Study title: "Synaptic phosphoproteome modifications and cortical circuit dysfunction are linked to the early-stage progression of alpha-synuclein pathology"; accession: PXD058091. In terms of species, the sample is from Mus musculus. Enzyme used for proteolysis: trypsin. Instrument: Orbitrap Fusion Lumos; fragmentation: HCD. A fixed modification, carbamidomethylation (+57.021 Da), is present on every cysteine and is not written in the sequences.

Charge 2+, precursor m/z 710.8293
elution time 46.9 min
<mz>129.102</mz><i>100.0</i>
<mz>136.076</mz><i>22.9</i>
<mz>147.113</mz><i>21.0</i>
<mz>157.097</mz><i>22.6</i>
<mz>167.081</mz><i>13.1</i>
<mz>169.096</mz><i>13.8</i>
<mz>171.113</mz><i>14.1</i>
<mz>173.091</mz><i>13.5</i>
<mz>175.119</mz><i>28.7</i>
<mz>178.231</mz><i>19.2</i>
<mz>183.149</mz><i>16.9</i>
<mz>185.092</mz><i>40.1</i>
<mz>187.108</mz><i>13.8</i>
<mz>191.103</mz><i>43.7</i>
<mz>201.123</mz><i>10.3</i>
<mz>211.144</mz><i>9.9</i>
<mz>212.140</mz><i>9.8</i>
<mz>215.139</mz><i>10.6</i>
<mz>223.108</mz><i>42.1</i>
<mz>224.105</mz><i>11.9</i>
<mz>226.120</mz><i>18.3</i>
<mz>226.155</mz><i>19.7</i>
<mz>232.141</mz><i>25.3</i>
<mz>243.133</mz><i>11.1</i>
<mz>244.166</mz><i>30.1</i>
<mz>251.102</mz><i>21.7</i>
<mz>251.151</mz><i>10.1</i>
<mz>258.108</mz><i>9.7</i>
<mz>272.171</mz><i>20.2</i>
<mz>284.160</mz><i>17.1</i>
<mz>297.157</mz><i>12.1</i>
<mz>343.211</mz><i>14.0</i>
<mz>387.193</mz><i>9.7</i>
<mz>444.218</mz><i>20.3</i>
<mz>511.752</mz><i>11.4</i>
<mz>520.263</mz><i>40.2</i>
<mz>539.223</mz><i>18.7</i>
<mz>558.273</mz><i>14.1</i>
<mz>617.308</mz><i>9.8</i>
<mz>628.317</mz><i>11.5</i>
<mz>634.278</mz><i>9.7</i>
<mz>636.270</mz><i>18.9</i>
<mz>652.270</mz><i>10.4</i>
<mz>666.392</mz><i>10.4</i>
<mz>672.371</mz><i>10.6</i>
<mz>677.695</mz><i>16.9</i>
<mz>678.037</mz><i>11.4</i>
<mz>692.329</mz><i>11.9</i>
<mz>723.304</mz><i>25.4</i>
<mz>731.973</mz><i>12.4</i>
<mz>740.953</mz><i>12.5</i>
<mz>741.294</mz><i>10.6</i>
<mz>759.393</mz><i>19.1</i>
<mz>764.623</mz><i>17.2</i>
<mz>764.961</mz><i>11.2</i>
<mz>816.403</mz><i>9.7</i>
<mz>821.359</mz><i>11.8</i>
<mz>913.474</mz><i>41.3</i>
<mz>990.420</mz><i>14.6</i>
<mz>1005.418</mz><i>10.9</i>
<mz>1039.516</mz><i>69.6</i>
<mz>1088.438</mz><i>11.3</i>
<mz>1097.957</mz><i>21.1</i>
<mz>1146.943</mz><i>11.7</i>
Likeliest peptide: (ac)-AAVGS(ph)PGSLESAPR (confident)
Modified residues: acetylation on the N-terminus and phosphorylation on S5; Molecular formula: C56H94N17O24P; Error: +3.2 ppm; Explained intensity: 27%; Backbone bonds with an ion: 8 of 13; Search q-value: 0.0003; Taxon: Mus musculus
Ions assigned:
- 157.097: a2
- 167.081: b2-H2O
- 175.119: y1
- 185.092: b2
- 272.171: y2
- 284.160: b3
- 343.211: y3
- 520.263: y11-H3PO4++
- 672.371: y6
- 759.393: y7
- 913.474: y9
- 1039.516: y11-H3PO4